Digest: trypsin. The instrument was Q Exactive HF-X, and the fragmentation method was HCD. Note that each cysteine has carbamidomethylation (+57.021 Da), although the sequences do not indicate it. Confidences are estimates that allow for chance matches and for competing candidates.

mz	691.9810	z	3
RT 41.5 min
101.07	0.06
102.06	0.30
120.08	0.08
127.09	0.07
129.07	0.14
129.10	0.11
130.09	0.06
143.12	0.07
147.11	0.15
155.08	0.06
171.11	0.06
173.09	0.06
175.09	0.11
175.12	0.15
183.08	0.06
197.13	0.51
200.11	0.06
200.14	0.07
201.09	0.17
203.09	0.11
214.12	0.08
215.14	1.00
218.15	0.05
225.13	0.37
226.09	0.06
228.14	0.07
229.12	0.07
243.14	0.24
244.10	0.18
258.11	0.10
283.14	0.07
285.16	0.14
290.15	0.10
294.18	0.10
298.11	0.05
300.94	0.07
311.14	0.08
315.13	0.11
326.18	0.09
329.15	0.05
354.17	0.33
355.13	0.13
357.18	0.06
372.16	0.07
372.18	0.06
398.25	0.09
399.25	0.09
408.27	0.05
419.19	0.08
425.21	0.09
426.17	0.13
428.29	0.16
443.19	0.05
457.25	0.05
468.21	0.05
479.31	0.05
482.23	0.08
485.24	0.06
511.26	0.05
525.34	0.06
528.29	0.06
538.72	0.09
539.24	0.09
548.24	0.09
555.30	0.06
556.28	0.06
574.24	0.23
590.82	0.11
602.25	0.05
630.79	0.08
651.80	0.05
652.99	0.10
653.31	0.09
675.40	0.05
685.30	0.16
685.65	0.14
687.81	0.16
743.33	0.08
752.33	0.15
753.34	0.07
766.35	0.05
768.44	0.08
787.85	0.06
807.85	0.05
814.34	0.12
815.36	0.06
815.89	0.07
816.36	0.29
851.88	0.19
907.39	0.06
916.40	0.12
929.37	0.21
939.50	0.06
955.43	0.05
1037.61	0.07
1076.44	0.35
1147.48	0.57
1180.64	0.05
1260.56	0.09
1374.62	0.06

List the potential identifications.
EIEAGAENIAFDEHEEDR, very strong

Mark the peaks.
ion	m/z
a2	215.14
y9	1147.48
b2-H2O	225.13
y8	1076.44
b3-H2O	354.17
a1	102.06
y14 2+	816.36
b2	243.14
y9 2+	574.24
y7	929.37
y15 2+	851.88
internal EN	244.10
internal EA	201.09
y11 2+	687.81
y5	685.30
y1	175.12
y12 2+	752.33
internal AG	129.07
y6	814.34
y16 2+	916.40
internal AEN	315.13
internal EAG	258.11
y2	290.15
y8 2+	538.72
y4	548.24
b4-H2O	425.21
y10	1260.56
b5-H2O	482.23
y10 2+	630.79
y12-H2O 2+	743.33
y3	419.19
immonium F	120.08
internal GAEN	372.16
internal NI	228.14
internal NI-CO	200.14
internal ENI	357.18
y11	1374.62
y13 2+	787.85
internal EN-H2O	226.09
internal EA-H2O	183.08
y16-H2O 2+	907.39
internal AG-CO	101.07
internal EA-CO	173.09
internal AGA	200.11
internal EAGA	329.15
y14-NH3 2+	807.85

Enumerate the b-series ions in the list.
b2.

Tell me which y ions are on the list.
y1, y2, y3, y4, y5, y6, y7, y8, y9, y10, y11, y12, y13, y14, y15 and y16.

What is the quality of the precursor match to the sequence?
The error is +13.9 ppm, given a calculated m/z of 691.9714.